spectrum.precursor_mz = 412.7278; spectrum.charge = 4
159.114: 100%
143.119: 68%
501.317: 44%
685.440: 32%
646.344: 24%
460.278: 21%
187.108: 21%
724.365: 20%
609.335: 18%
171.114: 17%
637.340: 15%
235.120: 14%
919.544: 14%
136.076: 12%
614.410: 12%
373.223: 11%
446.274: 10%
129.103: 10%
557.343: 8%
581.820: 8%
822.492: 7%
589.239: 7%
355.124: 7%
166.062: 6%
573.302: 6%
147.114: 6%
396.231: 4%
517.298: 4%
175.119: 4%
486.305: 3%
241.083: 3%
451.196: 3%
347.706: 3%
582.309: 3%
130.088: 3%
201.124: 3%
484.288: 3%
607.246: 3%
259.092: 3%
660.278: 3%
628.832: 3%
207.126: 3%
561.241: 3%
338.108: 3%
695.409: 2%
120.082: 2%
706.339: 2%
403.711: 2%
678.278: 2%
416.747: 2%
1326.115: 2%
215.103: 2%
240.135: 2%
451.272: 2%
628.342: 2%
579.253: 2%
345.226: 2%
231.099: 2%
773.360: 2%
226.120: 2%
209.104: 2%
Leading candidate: AVSVEENPHAIPTRK (prob. 0.99)
Calculated mass: 1646.8740 Da; Cleavages seen: 10 of 14; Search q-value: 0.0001
Peaks accounted for:
159.114: 100% "internal VS-28"
143.119: 68% "a2"
501.317: 44% "y4"
685.440: 32% "y6"
646.344: 24% "y11(2+)"
460.278: 21% "y8(2+)"
187.108: 21% "internal VS"
724.365: 20% "n/a"
609.335: 18% "n/a"
171.114: 17% "b2"
637.340: 15% "y11-18(2+)"
235.120: 14% "internal PH"
919.544: 14% "y8"
136.076: 12% "n/a"
614.410: 12% "y5"
373.223: 11% "n/a"
446.274: 10% "n/a"
129.103: 10% "y1-18"
557.343: 8% "n/a"
581.820: 8% "y10(2+)"
822.492: 7% "y7"
589.239: 7% "n/a"
355.124: 7% "n/a"
166.062: 6% "n/a"
573.302: 6% "y10-17(2+)"
147.114: 6% "y1"
396.231: 4% "n/a"
517.298: 4% "y9(2+)"
175.119: 4% "n/a"
486.305: 3% "n/a"
241.083: 3% "internal EE-18"
451.196: 3% "n/a"
347.706: 3% "n/a"
582.309: 3% "n/a"
130.088: 3% "y1-17"
201.124: 3% "n/a"
484.288: 3% "y4-17"
607.246: 3% "n/a"
259.092: 3% "internal EE"
660.278: 3% "n/a"
628.832: 3% "n/a"
207.126: 3% "internal PH-28"
561.241: 3% "n/a"
338.108: 3% "n/a"
695.409: 2% "n/a"
120.082: 2% "n/a"
706.339: 2% "n/a"
403.711: 2% "n/a"
678.278: 2% "n/a"
416.747: 2% "n/a"
1326.115: 2% "n/a"
215.103: 2% "n/a"
240.135: 2% "b3-18"
451.272: 2% "y8-18(2+)"
628.342: 2% "n/a"
579.253: 2% "n/a"
345.226: 2% "n/a"
231.099: 2% "internal EE-28"
773.360: 2% "n/a"
226.120: 2% "n/a"
209.104: 2% "internal HA"

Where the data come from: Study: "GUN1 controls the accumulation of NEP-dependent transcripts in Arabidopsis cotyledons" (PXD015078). organism=Arabidopsis thaliana. Soluble protein extracts from 6-day-old seedlings grown on plates with or without the plastid translation inhibitor lincomycin were analysed by DDA proteomics to find chloroplast transit peptide fragments. Wild type and gun1 mutants were compared; the runs here are wild type (Col-0) only. Soluble proteins from ground 6 DAS seedlings in HEPES buffer, short SDS-PAGE, in-gel trypsin digestion; nanoLC on a 40 cm C18 column, 60 min gradient, Q Exactive HF DDA (top 30). Proteolysis was carried out with trypsin.